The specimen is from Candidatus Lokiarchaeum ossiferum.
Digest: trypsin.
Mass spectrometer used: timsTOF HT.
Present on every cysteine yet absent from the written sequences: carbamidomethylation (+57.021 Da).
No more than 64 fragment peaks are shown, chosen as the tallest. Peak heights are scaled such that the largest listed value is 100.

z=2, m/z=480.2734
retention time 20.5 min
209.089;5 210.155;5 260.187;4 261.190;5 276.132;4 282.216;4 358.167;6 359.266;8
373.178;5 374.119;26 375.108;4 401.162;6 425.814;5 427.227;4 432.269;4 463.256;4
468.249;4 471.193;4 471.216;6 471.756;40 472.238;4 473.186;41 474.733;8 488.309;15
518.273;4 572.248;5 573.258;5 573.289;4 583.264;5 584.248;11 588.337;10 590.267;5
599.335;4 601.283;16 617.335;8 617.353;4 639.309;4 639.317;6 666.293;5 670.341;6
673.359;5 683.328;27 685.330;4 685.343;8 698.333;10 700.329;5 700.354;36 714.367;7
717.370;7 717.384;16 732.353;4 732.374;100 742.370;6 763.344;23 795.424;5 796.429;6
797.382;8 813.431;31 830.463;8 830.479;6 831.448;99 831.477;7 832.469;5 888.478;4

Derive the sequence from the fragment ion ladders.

For the precursor at m/z 480.2734 in charge state 2+, the neutral mass is 958.532 Da.

y series (read from the C-terminus; start 19.018, water plus a proton):
y(n) 359.266: +340.248 = a stretch of undetermined residues
y(n) 488.309: +129.043 = E
y(n) 617.353: +129.044 = E
y(n) 732.374: +115.021 = D
y(n) 831.448: +99.074 = V
MH+ exceeds the last y ion by 128.09, corresponding to K

Reading the b ions from the N-terminus, with a proton (1.007) as the start:
b(n) 472.238: +471.231 = a stretch of undetermined residues
b(n) 601.283: +129.045 = E
b(n) 700.354: +99.071 = V
b(n) 813.431: +113.077 = L/I
From: last b ion; to: whole peptide (MH+ - H2O); difference: 128.10 = K

The spectrum is assigned to KVDEEVLK, calculated mass 958.534 Da. The steps do not tell L from I, so the letters chosen there are not shown by the ladders.

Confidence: firm, 99%
Marked peaks:
  359.27 y3+
  488.31 y4+
  617.35 y5+
  732.37 y6+
  831.45 y7+
  472.24 b4+
  601.28 b5+
  700.35 b6+
  813.43 b7+
  599.34 y5-H2O+
  714.37 y6-H2O+
  583.26 b5-H2O+
  584.25 b5-NH3+
  683.33 b6-NH3+
  795.42 b7-H2O+
  573.29 a5+
  471.76 precursor-NH3++
  374.12 int. DEE
  473.19 int. VDEE